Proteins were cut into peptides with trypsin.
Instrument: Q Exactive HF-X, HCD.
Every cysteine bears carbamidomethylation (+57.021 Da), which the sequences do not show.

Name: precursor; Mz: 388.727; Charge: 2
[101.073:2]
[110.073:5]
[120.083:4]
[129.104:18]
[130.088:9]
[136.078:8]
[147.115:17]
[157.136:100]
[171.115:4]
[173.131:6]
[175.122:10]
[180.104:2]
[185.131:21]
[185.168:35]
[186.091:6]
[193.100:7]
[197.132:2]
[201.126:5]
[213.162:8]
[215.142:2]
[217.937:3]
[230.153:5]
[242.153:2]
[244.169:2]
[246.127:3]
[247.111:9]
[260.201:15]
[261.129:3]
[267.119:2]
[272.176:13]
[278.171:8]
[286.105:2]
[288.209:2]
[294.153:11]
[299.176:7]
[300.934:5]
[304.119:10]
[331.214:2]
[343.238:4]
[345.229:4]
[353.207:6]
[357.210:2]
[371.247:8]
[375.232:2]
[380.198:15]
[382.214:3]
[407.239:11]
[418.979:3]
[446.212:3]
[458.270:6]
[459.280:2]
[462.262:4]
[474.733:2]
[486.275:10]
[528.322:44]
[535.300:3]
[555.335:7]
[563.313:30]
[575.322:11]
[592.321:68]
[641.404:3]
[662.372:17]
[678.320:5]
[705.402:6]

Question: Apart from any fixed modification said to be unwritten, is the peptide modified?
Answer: Yes, modified as follows: oxidation on M6.

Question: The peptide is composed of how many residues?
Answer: Length: 7 residues.

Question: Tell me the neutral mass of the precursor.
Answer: 775.439 Da; that is (m/z − 1.00728) times 2.

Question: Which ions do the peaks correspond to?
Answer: y1 +K 147.115, y2 +M(+15.99) 294.153, y3 +L 407.239, y4 +Q 535.300, y5 +G 592.321, y6 +L 705.402, y6(2+) 353.207, b2 +AL 185.131, b3 +G 242.153, y1-H2O 129.104, y1-NH3 130.088, y2-CH4SO 230.153, y3-CH4SO 343.238, y5-CH4SO 528.322, y6-CH4SO 641.404, a2 157.136, int. LGQ 299.176, int. GQLM(+15.99) 446.212, imm. Q 101.073

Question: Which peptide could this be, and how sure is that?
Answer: ALGQLM(+15.99)K
Match probability: 0.99
Not ruled out: -

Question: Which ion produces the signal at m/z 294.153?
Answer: For m/z 294.153, the assignment is y2: the last 2 residues (MK), charge 1+.